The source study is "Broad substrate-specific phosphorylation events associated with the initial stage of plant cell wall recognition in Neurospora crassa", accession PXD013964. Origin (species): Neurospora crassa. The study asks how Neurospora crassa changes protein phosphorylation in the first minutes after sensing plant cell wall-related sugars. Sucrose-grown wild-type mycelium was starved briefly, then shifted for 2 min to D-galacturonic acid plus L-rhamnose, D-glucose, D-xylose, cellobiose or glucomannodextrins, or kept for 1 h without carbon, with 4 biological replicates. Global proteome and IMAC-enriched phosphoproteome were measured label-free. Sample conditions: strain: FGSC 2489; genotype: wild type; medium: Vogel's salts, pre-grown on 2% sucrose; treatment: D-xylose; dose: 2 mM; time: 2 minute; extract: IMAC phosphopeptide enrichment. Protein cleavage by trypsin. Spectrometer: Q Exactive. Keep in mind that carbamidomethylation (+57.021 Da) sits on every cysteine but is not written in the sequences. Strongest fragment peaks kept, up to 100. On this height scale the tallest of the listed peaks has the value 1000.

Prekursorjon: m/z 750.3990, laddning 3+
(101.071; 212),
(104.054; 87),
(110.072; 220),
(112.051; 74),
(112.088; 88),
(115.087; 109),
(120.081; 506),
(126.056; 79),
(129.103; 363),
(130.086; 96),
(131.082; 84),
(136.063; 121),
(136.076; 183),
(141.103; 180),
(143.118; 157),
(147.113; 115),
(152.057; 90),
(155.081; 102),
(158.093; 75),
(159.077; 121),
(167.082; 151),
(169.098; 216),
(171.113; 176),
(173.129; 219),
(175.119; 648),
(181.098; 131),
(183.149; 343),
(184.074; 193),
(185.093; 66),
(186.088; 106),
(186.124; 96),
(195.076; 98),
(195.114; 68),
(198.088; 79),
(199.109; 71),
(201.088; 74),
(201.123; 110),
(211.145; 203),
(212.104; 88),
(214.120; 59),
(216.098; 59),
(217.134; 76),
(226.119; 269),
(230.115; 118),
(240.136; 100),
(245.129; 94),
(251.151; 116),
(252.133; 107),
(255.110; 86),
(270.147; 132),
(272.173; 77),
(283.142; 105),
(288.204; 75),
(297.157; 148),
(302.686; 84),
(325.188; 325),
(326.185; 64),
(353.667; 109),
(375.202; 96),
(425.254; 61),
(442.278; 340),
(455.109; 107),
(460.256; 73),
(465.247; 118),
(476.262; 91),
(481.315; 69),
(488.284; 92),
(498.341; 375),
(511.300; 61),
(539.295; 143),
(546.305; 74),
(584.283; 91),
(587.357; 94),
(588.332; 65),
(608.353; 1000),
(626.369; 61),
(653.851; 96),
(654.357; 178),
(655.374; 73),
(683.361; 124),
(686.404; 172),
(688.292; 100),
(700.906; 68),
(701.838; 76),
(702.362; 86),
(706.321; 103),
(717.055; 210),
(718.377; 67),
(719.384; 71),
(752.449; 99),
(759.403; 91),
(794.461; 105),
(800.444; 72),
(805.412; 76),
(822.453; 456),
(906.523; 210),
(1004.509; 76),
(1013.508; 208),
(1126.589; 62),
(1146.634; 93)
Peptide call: FPLPQAPAPLNVGLQPS[Phospho]PAVR, 0.99
Formula: C101H162N27O29P
Calculated monoisotopic mass: 2248.1769 Da
Intensity explained: 36%
Backbone bonds with an ion: 7 of 20
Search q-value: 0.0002
Organism: Neurospora crassa
Neutral mass: 2248.175 Da
Residues whose order the peaks leave open: F1-P2, L3-A6, P7-A8, P9-N11, V12-Q15, P16-S17, P18-V20
Fragment ions:
ion	m/z
y6-H3PO4	608.353
y1	175.119
imm. F	120.081
b8	822.453
y4	442.278
internal PLN	325.188
imm. Q	101.071
y9-H3PO4	906.523
b6	654.357
internal PQA	297.157
internal PQAPA	465.247
y6++	353.667
a8	794.461
internal APA	240.136
b2	245.129
b11	1146.634
imm. R-NH3	112.088
a2	217.134
y1-NH3	158.093
y14-H3PO4++	700.906
a6	626.369
y4-NH3	425.254
y5-H3PO4	511.300